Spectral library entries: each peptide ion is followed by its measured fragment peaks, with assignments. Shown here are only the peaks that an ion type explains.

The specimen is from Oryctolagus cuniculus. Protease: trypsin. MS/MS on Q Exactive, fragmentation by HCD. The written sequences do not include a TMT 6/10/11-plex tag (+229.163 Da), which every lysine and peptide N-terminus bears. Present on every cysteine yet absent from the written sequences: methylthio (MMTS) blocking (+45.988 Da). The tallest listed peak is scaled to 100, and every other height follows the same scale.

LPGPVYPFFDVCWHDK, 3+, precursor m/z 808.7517
<pre>
110.072/38 = imm H
120.081/26 = imm F
136.076/63 = imm Y
155.081/15 = internal PG
159.092/30 = imm W
169.133/12 = internal PV-28
197.128/9 = internal PV
217.133/32 = internal PF-28
230.170/100 = cleaved tag
245.128/25 = internal PF
253.093/7 = internal HD
261.124/7 = internal YP
314.684/26 = y3^2+
315.259/26 = a1
343.254/52 = b1
351.202/11 = internal PGPV
376.275/50 = y1
392.197/8 = internal PFF
491.303/44 = y2
497.328/38 = b3
507.224/30 = internal PFFD
514.267/9 = internal PGPVY
628.360/28 = y3
665.454/12 = a5
693.449/36 = b5
814.439/12 = y4
856.512/33 = b6
963.436/7 = y5
</pre>
How sure: high, 99%

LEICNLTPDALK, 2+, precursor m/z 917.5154
<pre>
213.087/4 = internal PD
230.170/100 = cleaved tag
243.133/4 = internal EI
264.047/5 = internal CN
284.124/6 = internal PDA
315.259/18 = a1
343.254/26 = b1
376.275/38 = y1
444.301/16 = a2
472.296/55 = b2
489.359/13 = y2
557.386/7 = a3
560.397/41 = y3
585.380/22 = b3
734.376/10 = b4
772.475/45 = y5
820.422/7 = a5
848.419/28 = b5
873.521/11 = y6
908.996/5 = prec-17^2+
933.505/11 = a6
961.503/22 = b6
986.606/10 = y7
1062.548/12 = b7
1249.644/9 = y9
1274.629/8 = b9
</pre>
How sure: high, 99%

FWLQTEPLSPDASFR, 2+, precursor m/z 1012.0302
<pre>
120.081/15 = imm F
175.119/21 = y1
213.087/8 = internal PD
230.170/77 = cleaved tag
284.124/12 = internal PDA
349.243/29 = a1
371.159/7 = internal SPDA
377.238/100 = b1
480.256/53 = y4
535.323/11 = a2
563.317/49 = b2
595.283/8 = y5
675.305/7 = y6-17
676.402/19 = b3
779.365/8 = y7
804.458/17 = b4
989.504/37 = y9
1034.544/15 = b6
1219.586/10 = y11
1460.730/17 = y13
</pre>
How sure: high, 99%

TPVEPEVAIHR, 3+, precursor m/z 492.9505
<pre>
102.055/50 = imm E
110.072/33 = imm H
112.087/7 = imm R-17
158.092/10 = y1-17
175.119/60 = y1
199.108/31 = internal EP-28
209.092/6 = internal EP-18
227.102/38 = internal EP
230.170/26 = cleaved tag
295.151/21 = y2-17
303.223/14 = a1
312.178/21 = y2
326.171/12 = internal PVE
331.217/100 = b1
397.207/8 = internal PEVA
425.261/14 = y3
428.270/6 = b2
479.272/6 = y4-17
496.299/45 = y4
499.344/23 = a3
527.339/54 = b3
595.367/38 = y5
628.388/13 = a4
656.381/46 = b4
706.399/10 = y6-18
724.409/25 = y6
821.463/30 = y7
882.477/7 = b6
</pre>
How sure: high, 99%

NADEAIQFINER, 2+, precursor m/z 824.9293
<pre>
112.087/15 = imm R-17
120.081/43 = imm F
158.092/18 = y1-17
175.119/97 = y1
230.170/97 = cleaved tag
316.218/22 = a1
344.212/65 = b1
401.179/18 = y3-17
415.248/33 = b2
530.277/81 = b3
659.320/39 = b4
730.356/100 = b5
843.438/25 = b6
971.497/45 = b7
990.531/21 = y8
1118.571/22 = b8
1119.576/40 = y9
1234.596/21 = y10
</pre>
How sure: high, 99%